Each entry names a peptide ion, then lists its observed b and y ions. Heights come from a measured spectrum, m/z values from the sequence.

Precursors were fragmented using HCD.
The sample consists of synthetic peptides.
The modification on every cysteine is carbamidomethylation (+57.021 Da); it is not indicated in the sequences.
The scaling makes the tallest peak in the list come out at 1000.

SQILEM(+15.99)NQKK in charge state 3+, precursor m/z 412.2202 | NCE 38
147.113: 1000 y_1 | 216.098: 818 b_2 | 275.208: 474 y_2 | 329.182: 51 b_3 | 332.676: 43 y_5++ | 397.197: 59 y_6++ | 403.266: 100 y_3 | 453.739: 108 y_7++ |
517.309: 232 y_4 | 664.345: 242 y_5 | 793.387: 347 y_6 | 906.471: 144 y_7

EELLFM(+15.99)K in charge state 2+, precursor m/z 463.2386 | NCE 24
147.113: 154 y_1 | 259.092: 212 b_2 | 294.148: 232 y_2 | 334.196: 111 y_5++ | 372.177: 64 b_3 | 441.217: 1000 y_3 | 554.301: 546 y_4 | 667.385: 276 y_5

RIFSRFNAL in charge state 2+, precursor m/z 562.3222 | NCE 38
132.102: 330 y_1 | 203.139: 211 y_2 | 270.192: 104 b_2 | 330.701: 369 b_5++ | 404.235: 94 b_6++ | 417.261: 252 b_3 | 461.256: 193 b_7++ | 496.775: 108 b_8++ |
504.293: 176 b_4 | 707.383: 238 y_6 | 854.452: 1000 y_7 | 967.536: 682 y_8

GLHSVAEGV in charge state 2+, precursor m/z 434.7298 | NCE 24
118.086: 443 y_1 | 171.113: 6 b_2 | 175.108: 1000 y_2 | 304.150: 69 y_3 | 308.172: 62 b_3 | 347.680: 42 b_7++ | 375.187: 33 y_4 | 376.190: 127 b_8++ |
395.204: 103 b_4 | 494.272: 182 b_5 | 565.309: 466 b_6 | 694.352: 936 b_7 | 751.373: 797 b_8

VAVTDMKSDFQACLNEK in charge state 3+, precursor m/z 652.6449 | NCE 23
147.113: 94 y_1 | 171.113: 424 b_2 | 270.181: 134 b_3 | 367.679: 14 y_6++ | 371.229: 24 b_4 | 611.792: 55 b_11++ | 647.311: 119 b_12++ | 663.313: 74 y_5 |
734.350: 219 y_6 | 735.839: 143 y_12++ | 793.353: 222 y_13++ | 832.423: 18 b_8 | 843.877: 923 y_14++ | 862.409: 22 y_7 | 893.411: 1000 y_15++ | 928.930: 297 y_16++ |
947.450: 23 b_9